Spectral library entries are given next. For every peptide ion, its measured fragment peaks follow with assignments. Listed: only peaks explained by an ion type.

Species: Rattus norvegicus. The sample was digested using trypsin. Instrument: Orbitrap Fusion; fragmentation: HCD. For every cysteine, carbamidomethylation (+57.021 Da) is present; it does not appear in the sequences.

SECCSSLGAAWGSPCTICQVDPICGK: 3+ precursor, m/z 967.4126
129.102 0.070 = y1-18, 133.043 0.171 = imm C(cam), 147.113 0.063 = y1, 159.091 0.296 = imm W, 189.086 0.040 = a2, 204.134 0.250 = y2, 217.082 0.047 = b2, 230.095 0.051 = internal PC-28, 258.090 0.110 = internal PC, 258.123 0.046 = internal AW,
289.096 0.072 = internal CQ, 321.068 0.042 = internal CC, 331.141 0.050 = internal WGS, 341.128 0.072 = internal PCT-18, 359.141 0.082 = internal PCT, 364.164 0.459 = y3, 371.175 0.049 = internal PIC, 377.112 0.088 = b3, 472.222 0.062 = internal PCTI, 477.248 0.039 = y4,
503.189 0.078 = internal CQVD, 530.235 0.050 = y9-17^2, 537.142 0.040 = b4, 538.746 0.072 = y9^2, 574.302 1.000 = y5, 689.329 0.505 = y6, 693.191 0.036 = b6-18, 760.309 0.065 = internal PCTICQ, 765.351 0.040 = y13-18^2, 765.845 0.051 = y13-17^2,
774.354 0.678 = y13^2, 806.279 0.080 = b7-18, 809.359 0.039 = y14-17^2, 817.868 0.082 = y14^2, 824.288 0.058 = b7, 837.380 0.035 = y15-18^2, 863.302 0.047 = b8-18, 881.307 0.047 = b8, 899.433 0.080 = y8-17, 930.412 0.040 = y16-18^2,
934.331 0.090 = b9-18, 939.420 0.127 = y16^2, 1023.386 0.177 = b10, 1059.463 0.062 = y9-17, 1076.486 0.616 = y9, 1189.566 0.169 = y10, 1209.467 0.080 = b11, 1266.490 0.045 = b12, 1290.616 0.154 = y11, 1335.516 0.051 = b13-18,
1353.520 0.081 = b13, 1450.644 0.054 = y12, 1547.701 0.220 = y13, 1691.765 0.059 = y15
Posterior probability: 0.99

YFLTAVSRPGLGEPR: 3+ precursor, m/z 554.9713
120.081 0.250 = imm F, 136.076 0.697 = imm Y, 175.119 0.062 = y1, 187.144 0.044 = internal LT-28, 215.139 0.044 = internal LT, 255.145 0.042 = y2-17, 261.159 0.015 = internal FL, 268.165 0.034 = internal PGL, 272.172 0.442 = y2, 283.144 0.632 = a2,
311.138 0.324 = b2, 484.768 0.067 = y9^2, 525.273 0.019 = b4, 534.303 0.151 = y10^2, 538.278 0.063 = b10-17^2, 569.819 0.322 = y11^2, 611.339 0.023 = y12-18^2, 611.832 0.016 = y12-17^2, 620.345 0.747 = y12^2, 667.876 0.084 = y13-18^2,
676.885 1.000 = y13^2, 725.392 0.101 = y7, 750.417 0.182 = y14^2, 750.917 0.186 = y14^2+i, 951.492 0.021 = y9-17, 968.519 0.107 = y9
Posterior probability: 0.99